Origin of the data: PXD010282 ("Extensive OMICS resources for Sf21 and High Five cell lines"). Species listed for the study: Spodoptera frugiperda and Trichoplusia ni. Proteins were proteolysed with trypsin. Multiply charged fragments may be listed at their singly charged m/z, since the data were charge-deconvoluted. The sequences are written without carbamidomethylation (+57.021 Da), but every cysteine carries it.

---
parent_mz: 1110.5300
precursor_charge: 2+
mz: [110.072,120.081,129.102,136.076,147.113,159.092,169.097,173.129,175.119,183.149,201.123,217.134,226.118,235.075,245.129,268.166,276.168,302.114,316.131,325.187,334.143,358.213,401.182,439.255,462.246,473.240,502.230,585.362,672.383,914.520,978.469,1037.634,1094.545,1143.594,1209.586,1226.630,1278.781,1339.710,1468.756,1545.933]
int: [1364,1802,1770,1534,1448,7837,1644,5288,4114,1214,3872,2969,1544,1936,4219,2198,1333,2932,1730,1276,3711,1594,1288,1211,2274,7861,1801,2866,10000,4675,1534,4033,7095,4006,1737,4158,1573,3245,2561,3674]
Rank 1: TVWDWELM(ox)NDNKPIWTR
Reliability: high, 99%
Alternative assignments: none
Modifications: oxidation on M8
Theoretical neutral mass: 2219.0470 Da
Error: -0.7 ppm
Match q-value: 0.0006
Observed mass: 2219.045 Da
Order taken from the database: T1-V2, W3-D4, W5-M8, N9-D10, N11-K12, P13-I14
Explained peaks: 159.092 immonium W; 173.129 a2+; 175.119 y1+; 201.123 b2+; 276.168 y2+; 401.182 int(VWD); 462.246 y3+; 502.230 b4+; 672.383 y5+; 914.520 y7+; 1143.594 y9+; 1226.630 y10-CH4SO+; 1339.710 y11-CH4SO+; 1468.756 y12-CH4SO+